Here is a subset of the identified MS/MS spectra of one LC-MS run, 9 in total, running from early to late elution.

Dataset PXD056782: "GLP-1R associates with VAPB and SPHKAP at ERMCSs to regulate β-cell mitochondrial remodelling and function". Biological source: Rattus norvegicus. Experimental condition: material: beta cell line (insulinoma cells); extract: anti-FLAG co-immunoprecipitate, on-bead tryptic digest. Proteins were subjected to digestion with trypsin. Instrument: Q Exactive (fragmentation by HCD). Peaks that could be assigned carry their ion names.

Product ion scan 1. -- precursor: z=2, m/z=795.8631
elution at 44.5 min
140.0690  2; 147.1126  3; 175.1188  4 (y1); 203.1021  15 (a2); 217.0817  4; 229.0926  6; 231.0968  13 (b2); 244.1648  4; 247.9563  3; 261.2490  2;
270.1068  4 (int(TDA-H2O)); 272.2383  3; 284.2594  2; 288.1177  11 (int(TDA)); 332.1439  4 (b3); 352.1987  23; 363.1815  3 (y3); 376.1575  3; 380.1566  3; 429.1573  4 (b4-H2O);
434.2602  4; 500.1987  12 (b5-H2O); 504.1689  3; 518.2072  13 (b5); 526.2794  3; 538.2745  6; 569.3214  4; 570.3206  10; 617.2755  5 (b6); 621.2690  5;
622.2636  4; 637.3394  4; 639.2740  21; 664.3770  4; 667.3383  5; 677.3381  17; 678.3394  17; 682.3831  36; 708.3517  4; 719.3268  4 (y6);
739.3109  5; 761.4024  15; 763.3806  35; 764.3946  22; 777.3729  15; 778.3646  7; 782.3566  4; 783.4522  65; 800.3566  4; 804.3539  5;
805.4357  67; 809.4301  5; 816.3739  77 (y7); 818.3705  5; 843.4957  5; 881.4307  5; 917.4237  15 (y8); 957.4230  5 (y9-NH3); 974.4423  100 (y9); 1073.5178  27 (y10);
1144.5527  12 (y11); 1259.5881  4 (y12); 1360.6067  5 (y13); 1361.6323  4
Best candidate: TETDAVGTPQNNGMR (0.99)

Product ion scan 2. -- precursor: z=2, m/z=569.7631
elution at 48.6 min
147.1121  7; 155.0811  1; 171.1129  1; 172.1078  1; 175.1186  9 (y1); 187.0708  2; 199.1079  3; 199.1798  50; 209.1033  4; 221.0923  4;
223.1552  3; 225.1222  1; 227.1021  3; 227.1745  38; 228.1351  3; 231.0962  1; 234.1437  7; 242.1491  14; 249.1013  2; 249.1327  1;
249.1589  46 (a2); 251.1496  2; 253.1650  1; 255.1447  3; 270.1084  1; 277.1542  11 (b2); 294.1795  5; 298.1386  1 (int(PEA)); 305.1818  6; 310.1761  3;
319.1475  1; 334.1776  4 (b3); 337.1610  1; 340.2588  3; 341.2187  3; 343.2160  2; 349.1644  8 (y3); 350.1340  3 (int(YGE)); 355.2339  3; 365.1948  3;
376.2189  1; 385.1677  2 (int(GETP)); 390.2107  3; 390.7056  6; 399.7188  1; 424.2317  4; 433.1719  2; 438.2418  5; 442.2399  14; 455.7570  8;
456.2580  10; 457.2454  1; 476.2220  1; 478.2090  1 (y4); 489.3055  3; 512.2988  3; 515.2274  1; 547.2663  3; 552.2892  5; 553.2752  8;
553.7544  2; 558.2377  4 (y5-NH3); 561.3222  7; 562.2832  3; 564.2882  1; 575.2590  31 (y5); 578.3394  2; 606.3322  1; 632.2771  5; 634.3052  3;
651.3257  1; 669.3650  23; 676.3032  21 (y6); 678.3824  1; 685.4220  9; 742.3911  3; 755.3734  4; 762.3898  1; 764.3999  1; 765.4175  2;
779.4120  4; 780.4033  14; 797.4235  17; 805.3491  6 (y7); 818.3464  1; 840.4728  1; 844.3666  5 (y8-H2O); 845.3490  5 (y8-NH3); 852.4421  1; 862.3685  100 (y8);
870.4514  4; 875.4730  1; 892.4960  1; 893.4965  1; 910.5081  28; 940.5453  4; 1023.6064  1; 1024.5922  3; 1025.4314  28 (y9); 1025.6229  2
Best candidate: IYGETPEACR (0.99)

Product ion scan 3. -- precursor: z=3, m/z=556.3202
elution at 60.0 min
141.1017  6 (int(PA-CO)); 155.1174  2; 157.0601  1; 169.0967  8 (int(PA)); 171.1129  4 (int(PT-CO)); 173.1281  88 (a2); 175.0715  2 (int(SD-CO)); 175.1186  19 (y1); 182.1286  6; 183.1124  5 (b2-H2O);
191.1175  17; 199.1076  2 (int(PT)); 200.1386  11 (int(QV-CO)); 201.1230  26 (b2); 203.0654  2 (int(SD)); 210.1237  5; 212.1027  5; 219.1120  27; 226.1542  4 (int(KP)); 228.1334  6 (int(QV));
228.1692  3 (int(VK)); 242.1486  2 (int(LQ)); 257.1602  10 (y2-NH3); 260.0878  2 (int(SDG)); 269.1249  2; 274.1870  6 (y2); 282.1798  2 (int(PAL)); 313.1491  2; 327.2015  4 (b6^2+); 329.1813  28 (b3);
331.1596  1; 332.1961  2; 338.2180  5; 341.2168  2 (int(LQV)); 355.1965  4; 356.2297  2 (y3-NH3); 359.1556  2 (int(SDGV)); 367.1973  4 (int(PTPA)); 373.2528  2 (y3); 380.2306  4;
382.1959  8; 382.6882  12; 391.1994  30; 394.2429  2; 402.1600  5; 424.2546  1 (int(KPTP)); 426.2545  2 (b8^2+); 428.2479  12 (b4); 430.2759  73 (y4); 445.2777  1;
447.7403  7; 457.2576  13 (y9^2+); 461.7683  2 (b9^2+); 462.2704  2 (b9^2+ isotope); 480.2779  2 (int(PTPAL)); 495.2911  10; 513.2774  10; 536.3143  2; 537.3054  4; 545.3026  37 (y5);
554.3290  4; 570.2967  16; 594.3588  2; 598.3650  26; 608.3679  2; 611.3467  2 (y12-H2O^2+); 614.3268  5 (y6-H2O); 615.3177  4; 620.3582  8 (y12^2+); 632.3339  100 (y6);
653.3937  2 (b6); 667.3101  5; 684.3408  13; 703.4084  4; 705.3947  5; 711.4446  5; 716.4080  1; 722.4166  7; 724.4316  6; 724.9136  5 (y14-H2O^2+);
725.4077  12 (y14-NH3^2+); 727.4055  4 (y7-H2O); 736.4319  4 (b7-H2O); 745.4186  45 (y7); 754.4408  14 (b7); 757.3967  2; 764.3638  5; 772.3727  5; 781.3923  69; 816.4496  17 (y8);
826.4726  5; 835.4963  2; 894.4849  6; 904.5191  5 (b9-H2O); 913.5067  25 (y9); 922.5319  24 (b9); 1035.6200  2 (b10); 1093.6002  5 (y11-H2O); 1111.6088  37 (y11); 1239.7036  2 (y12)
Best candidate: SLQVKPTPALSDGVVR (0.99)

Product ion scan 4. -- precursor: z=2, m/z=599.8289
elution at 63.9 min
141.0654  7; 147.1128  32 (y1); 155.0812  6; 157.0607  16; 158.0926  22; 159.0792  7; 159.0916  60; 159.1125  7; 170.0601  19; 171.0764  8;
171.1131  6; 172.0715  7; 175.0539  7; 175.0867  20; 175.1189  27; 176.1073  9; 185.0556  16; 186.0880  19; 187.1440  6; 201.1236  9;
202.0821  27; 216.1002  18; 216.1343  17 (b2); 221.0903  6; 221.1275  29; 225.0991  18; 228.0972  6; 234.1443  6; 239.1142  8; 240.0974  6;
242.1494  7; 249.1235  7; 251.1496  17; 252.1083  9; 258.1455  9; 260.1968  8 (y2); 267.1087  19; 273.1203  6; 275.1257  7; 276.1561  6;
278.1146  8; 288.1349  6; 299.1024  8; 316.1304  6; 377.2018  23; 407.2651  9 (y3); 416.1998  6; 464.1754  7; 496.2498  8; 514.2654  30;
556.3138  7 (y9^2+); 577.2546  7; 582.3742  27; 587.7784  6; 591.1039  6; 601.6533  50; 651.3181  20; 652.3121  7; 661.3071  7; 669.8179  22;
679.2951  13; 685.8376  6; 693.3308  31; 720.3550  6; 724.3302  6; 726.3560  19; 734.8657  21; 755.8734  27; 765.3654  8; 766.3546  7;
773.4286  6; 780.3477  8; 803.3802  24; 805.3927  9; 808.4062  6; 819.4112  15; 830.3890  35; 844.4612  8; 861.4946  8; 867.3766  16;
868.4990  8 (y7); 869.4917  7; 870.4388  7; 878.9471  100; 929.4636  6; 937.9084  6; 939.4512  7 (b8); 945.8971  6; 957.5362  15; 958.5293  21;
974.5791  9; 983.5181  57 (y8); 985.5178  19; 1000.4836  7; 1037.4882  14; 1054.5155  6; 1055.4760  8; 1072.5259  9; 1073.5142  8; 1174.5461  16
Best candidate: SKDAYNIFLK (0.90)

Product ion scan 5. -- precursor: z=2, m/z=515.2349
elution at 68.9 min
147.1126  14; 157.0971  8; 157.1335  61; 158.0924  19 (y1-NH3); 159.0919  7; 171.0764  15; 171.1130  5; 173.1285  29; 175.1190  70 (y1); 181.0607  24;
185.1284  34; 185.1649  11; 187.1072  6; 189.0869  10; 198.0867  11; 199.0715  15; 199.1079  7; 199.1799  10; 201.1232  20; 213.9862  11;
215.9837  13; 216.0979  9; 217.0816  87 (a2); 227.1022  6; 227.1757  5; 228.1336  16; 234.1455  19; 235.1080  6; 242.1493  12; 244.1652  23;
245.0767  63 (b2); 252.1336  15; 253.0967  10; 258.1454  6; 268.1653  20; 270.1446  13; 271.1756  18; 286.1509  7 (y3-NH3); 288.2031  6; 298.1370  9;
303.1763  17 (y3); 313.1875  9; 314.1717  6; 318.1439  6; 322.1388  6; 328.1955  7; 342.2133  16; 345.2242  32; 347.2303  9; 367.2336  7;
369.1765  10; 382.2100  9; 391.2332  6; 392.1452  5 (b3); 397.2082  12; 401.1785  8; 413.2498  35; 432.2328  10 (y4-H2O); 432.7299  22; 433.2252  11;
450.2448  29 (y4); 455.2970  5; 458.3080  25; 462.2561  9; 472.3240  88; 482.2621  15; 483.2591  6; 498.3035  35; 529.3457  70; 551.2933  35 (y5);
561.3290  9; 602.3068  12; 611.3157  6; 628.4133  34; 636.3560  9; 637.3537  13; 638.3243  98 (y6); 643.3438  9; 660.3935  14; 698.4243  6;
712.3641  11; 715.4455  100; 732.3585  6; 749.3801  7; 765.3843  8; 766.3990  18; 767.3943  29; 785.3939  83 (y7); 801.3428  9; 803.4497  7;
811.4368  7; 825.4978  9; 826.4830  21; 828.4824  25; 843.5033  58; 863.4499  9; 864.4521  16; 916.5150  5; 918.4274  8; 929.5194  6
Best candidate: DEFSTFGAR (0.99)
Further peaks fit a co-eluting peptide: ALQSVALGLR/2 at m/z 514.31, with b2 185.1284, y2 288.2031, b3 313.1875, y3 345.2242, y4 458.3080, y5 529.3457, y6 628.4133, y7 715.4455, y8 843.5033

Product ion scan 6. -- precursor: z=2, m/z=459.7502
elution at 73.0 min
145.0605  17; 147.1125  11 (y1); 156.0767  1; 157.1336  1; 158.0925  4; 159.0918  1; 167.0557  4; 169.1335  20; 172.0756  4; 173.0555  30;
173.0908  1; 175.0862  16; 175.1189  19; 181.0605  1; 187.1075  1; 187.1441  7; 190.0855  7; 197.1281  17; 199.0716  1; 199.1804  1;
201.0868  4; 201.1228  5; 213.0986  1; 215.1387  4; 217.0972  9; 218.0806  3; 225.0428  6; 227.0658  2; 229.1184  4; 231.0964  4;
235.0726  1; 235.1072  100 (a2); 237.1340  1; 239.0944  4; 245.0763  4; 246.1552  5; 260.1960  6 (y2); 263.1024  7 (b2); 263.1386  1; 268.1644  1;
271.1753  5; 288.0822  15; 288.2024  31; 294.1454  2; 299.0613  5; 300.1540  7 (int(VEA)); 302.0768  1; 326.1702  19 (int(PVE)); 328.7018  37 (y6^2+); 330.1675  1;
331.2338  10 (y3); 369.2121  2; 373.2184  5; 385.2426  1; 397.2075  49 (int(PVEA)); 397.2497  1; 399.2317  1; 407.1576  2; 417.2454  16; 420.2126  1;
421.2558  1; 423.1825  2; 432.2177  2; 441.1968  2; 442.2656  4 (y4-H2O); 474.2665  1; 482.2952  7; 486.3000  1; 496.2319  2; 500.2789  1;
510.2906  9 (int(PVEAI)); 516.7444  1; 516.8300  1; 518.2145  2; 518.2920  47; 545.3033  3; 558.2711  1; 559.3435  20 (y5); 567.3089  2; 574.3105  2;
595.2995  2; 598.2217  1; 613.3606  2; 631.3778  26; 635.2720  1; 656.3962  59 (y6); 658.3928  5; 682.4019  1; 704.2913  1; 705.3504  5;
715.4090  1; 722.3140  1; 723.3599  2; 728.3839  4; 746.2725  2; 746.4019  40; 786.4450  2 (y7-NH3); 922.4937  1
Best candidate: DFPVEAIK (0.85)

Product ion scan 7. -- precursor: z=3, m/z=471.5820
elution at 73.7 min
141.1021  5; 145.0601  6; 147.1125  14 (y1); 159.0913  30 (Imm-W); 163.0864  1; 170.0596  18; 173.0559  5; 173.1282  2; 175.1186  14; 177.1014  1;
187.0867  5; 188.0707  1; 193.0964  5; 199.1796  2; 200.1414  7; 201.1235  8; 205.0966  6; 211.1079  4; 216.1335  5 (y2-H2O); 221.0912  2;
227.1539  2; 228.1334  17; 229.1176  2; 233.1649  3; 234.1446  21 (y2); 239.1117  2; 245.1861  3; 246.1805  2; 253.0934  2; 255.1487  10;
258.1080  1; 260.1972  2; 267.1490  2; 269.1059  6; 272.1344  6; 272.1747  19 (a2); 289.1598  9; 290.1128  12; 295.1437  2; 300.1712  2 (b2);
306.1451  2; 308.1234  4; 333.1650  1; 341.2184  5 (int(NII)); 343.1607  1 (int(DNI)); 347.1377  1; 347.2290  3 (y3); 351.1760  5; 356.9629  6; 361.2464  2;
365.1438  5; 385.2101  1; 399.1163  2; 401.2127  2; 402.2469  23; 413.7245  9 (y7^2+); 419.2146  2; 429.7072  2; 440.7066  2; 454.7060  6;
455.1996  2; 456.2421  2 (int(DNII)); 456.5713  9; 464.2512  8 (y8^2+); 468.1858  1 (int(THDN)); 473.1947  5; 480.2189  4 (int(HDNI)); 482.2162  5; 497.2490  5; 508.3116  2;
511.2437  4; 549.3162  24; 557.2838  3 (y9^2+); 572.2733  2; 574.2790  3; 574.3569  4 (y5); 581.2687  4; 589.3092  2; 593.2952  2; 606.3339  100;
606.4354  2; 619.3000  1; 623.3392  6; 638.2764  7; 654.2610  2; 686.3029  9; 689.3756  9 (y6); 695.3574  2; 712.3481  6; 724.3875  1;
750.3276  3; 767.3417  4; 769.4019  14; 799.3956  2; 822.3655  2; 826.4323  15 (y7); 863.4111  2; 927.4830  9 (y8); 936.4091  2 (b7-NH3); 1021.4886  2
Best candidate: WIWTHDNIISK (0.99)

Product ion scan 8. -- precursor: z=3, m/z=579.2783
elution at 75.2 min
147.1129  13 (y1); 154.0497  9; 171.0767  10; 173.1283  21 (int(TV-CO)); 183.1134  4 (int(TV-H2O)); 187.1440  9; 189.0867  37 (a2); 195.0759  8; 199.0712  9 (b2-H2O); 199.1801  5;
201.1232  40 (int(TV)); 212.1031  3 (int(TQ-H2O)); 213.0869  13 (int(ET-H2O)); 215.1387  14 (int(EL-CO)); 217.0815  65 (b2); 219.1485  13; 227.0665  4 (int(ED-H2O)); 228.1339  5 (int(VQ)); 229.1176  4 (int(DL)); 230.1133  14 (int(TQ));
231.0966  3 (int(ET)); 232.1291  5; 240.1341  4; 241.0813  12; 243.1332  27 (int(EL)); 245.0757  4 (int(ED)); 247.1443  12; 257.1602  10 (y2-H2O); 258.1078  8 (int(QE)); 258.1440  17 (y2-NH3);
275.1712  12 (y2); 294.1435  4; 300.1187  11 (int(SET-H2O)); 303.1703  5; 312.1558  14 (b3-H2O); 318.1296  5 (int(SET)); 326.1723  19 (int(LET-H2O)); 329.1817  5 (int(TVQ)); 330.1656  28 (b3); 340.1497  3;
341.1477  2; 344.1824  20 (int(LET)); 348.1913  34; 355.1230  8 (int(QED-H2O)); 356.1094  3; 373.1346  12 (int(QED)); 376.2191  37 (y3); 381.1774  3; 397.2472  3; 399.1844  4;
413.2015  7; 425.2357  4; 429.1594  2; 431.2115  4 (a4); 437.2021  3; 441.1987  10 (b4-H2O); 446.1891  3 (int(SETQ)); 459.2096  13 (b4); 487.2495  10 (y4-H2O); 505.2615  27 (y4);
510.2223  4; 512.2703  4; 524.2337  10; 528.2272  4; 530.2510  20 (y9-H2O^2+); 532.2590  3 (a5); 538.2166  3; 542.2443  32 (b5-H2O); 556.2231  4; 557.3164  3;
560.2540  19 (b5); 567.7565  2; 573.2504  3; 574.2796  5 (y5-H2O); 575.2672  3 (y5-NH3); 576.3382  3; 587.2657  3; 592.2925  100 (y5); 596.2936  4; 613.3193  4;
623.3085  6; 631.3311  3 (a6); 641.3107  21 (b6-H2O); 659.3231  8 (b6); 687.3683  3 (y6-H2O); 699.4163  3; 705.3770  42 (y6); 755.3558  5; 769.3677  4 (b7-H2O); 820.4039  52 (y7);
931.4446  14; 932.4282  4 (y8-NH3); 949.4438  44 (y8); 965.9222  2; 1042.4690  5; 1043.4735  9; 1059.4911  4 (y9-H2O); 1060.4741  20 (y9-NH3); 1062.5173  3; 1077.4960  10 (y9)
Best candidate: SELETVQEDLSETQK (0.99)

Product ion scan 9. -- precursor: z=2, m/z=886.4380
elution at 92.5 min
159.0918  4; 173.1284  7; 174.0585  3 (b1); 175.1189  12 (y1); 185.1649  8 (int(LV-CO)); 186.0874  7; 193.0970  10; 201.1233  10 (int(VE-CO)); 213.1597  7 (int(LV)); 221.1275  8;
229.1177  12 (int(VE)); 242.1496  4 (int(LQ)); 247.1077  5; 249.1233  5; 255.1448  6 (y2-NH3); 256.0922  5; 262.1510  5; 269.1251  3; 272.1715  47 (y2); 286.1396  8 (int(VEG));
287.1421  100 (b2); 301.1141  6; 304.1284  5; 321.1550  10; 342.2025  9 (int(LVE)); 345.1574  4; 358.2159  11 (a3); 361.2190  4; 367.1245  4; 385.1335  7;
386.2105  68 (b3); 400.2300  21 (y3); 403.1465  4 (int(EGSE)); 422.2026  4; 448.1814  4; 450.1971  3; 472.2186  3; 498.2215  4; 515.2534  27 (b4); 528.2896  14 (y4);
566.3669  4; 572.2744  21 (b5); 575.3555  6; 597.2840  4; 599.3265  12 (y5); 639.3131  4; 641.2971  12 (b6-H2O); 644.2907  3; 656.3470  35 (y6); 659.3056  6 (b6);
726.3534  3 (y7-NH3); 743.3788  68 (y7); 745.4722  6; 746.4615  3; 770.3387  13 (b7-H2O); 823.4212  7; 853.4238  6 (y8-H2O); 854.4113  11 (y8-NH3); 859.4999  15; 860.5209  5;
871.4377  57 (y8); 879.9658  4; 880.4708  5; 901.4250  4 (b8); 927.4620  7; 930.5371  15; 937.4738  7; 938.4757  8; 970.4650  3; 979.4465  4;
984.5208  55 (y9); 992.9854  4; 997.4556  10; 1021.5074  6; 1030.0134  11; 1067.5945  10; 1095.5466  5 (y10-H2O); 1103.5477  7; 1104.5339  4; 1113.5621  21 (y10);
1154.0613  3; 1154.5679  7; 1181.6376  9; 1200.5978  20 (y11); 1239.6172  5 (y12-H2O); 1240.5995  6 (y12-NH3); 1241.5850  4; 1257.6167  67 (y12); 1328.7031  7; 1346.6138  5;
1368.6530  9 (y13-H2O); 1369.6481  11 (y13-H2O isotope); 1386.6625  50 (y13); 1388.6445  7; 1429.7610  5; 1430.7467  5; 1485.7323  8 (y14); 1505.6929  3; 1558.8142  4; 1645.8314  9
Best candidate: [Acetyl]-MLVEGSELQSGAQQPR (0.99)